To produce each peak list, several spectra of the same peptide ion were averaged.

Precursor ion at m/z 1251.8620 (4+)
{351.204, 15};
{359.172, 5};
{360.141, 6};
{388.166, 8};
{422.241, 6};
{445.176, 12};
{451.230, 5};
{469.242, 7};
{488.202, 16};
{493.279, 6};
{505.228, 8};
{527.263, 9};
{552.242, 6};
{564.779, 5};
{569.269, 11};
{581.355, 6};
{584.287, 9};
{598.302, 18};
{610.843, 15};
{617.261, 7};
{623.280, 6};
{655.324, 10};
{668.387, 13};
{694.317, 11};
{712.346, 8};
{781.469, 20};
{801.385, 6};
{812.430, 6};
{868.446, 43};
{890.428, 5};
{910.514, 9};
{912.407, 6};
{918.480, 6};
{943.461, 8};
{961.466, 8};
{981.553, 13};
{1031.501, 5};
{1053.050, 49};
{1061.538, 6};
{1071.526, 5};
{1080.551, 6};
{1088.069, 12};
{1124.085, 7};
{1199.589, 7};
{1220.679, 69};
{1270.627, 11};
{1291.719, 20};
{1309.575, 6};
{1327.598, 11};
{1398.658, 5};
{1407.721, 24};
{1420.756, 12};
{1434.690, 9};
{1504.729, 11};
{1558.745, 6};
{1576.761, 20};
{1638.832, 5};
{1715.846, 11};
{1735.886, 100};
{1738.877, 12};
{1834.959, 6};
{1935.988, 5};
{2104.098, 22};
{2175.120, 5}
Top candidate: AAPAASFPVMQQAYAAPMMQQPAQSNAAAPATVPSMEAPAAAEISGHIVR
Confidence in the match: fairly confident, 90%
Modified residues: none | Elemental formula: C217H343N61O67S4 | Calculated monoisotopic mass: 5003.4191 Da | Share of listed intensity explained: 67% | From protein: Biotin carboxyl carrier protein of acetyl-CoA carboxylase (accB, P0ABD8) | Residues: 35-84 | Order not shown by the fragments: A1-S6, F7-V9, M10-Q11, Y14-A15, A16-Q21, P22-A28, P30-A31, S35-M36, P39-A41, G46-R50
Assignments:
| m/z | ion |
|---|---|
| 581.355 | y5 |
| 668.387 | y6 |
| 781.469 | y7 |
| 910.514 | y8 |
| 981.553 | y9 |
| 1220.679 | y12 |
| 610.843 | y12²⁺ |
| 1291.719 | y13 |
| 1420.756 | y14 |
| 1638.832 | y16 |
| 1735.886 | y17 |
| 868.446 | y17²⁺ |
| 1834.959 | y18 |
| 1935.988 | y19 |
| 2104.098 | y21 |
| 2175.120 | y22 |
| 1088.069 | y22²⁺ |
| 1407.721 | y29²⁺ |
| 469.242 | b6 |
| 812.430 | b9 |
| 1071.526 | b11 |
| 1199.589 | b12 |
| 1270.627 | b13 |
| 1504.729 | b15 |
| 451.230 | b6-H2O |
| 598.302 | b7-H2O |
| 1558.745 | b16-NH3 |
| 359.172 | int VMQ |
| 360.141 | int PMM |
| 388.166 | int MQQ |
| 445.176 | int PSME |
| 488.202 | int PMMQ |
| 569.269 | int PAQSNA |
| 584.287 | int PVMQQ |
| 655.324 | int PVMQQA |

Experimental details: The sample is from Escherichia coli. The fragments were produced by HCD.